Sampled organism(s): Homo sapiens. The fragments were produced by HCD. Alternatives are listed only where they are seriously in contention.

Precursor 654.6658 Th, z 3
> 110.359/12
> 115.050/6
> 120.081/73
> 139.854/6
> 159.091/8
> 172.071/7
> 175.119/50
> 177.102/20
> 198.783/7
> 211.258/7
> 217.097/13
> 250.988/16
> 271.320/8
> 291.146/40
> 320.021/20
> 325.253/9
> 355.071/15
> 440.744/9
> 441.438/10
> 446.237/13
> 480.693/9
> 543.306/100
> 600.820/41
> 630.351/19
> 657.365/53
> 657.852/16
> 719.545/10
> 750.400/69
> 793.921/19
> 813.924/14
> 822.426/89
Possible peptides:
#1 GGGFGSWLDGRLEALGVDR [very high, 99%]
Modified residues: none | Error: +0.0 ppm | Neutral mass: 1960.976 Da | Order not shown by the fragments: G10-E13, A14-L15, G16-D18
Ions assigned: 175.119 is y(1), 446.237 is y(4), 630.351 is y(6), 543.306 is y(10)++, 600.820 is y(11)++, 657.365 is y(12)++, 750.400 is y(13)++, 793.921 is y(14)++, 822.426 is y(15)++, 115.050 is b(2), 172.071 is b(3), 813.924 is y(15)-NH3++, 120.081 is immonium F, 159.091 is immonium W